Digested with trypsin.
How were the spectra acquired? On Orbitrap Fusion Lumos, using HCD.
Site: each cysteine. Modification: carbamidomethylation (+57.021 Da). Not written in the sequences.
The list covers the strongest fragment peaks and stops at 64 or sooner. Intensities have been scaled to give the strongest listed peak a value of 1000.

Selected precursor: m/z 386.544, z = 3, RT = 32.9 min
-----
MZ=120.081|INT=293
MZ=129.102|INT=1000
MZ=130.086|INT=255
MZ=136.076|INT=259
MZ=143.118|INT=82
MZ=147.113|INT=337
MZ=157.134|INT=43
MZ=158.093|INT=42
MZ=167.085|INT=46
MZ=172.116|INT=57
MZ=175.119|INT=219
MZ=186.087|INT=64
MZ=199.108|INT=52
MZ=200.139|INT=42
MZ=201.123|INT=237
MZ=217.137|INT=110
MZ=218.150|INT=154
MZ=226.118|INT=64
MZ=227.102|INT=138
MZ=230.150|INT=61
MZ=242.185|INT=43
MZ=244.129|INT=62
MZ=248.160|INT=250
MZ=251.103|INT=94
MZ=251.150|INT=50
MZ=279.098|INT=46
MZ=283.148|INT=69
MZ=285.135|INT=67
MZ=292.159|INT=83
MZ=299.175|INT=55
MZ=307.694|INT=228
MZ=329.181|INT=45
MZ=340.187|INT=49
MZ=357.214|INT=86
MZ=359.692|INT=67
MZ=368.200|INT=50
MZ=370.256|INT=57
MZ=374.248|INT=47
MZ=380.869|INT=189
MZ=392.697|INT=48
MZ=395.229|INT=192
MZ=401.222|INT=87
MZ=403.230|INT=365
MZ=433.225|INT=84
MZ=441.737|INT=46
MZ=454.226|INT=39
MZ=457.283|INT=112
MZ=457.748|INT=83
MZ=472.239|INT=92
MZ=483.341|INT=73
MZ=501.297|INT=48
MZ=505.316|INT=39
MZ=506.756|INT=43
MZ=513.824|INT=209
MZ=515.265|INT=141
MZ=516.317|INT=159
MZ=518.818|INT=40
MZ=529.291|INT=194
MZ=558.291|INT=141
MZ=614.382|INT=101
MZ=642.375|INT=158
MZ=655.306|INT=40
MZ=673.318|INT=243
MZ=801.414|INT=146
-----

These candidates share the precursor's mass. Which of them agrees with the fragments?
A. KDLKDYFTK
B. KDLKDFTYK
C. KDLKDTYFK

A, sequence KDLKDYFTK. Matched b and y ions per candidate: 10 for A, 8 for B and 8 for C.

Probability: 99%
Fragment annotation: imm F (120.081) | y1-H2O+ (129.102) | y1-NH3+ (130.086) | imm Y (136.076) | y1+ (147.113) | b2-H2O+ (226.118) | b2-NH3+ (227.102) | y2-H2O+ (230.150) | b2+ (244.129) | y2+ (248.160) | b5-NH3++ (292.159) | b3-NH3+ (340.187) | b3+ (357.214) | precursor-NH3+++ (380.869) | y6-NH3++ (392.697) | y3+ (395.229) | y7++ (457.748) | internal DLKD (472.239) | y8-NH3++ (506.756) | y8++ (515.265) | y4+ (558.291) | y5-H2O+ (655.306) | y5+ (673.318) | y6+ (801.414)
Likely interfering peptide: MLRQIIGQAK (3+), giving y2+ (218.150) | y4+ (403.230) | y5+ (516.317) | b4+ (529.291) | b5+ (642.375)